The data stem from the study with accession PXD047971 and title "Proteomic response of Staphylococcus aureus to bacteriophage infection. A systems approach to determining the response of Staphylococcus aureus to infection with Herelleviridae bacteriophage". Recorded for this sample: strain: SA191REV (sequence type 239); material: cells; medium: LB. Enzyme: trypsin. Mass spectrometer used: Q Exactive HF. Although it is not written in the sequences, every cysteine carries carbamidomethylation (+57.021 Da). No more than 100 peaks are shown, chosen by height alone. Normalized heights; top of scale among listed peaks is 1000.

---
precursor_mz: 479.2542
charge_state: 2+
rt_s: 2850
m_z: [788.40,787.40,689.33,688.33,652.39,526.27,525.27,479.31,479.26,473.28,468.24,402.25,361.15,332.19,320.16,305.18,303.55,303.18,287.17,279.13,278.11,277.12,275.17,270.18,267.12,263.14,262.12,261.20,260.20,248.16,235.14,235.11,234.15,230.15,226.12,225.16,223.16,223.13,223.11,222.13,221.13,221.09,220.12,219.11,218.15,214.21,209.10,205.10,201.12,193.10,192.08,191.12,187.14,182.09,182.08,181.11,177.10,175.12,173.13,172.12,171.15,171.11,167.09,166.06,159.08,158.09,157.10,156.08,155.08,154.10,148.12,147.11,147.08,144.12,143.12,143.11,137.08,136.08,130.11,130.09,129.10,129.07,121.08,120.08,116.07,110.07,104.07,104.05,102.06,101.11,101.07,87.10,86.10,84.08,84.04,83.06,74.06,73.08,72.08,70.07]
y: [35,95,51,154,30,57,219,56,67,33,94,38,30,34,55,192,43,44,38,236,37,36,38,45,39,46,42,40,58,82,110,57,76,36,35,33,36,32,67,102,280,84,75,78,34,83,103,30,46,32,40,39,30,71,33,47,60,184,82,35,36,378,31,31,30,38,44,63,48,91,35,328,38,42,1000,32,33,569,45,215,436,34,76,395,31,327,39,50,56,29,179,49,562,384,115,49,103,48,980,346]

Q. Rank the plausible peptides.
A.
  AVVYGYGTK	99%

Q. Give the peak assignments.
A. 72.08 -> immonium V | 73.08 -> immonium V+i | 74.06 -> immonium T | 84.08 -> immonium K-NH3 | 101.11 -> immonium K | 129.10 -> y1-H2O | 130.09 -> y1-NH3 | 130.11 -> y1-H2O+i | 136.08 -> immonium Y | 137.08 -> immonium Y+i | 143.12 -> a2 | 144.12 -> a2+i | 147.11 -> y1 | 148.12 -> y1+i | 159.08 -> internal GT | 171.11 -> b2 | 172.12 -> b2+i | 193.10 -> internal YG-CO | 221.09 -> internal YG | 230.15 -> y2-H2O | 248.16 -> y2 | 263.14 -> y5²⁺ | 270.18 -> b3 | 278.11 -> internal GYG | 287.17 -> y3-H2O | 305.18 -> y3 | 320.16 -> internal VYG | 468.24 -> y4 | 525.27 -> y5 | 526.27 -> y5+i | 688.33 -> y6 | 689.33 -> y6+i | 787.40 -> y7 | 788.40 -> y7+i

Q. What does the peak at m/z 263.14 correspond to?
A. Identity of m/z 263.14: y5²⁺ - the last 5 residues (GYGTK), charge 2+.

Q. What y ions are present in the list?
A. y1, y2, y3, y4, y5, y6 and y7.

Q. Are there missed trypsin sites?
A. None were missed.

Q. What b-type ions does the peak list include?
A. b2 and b3.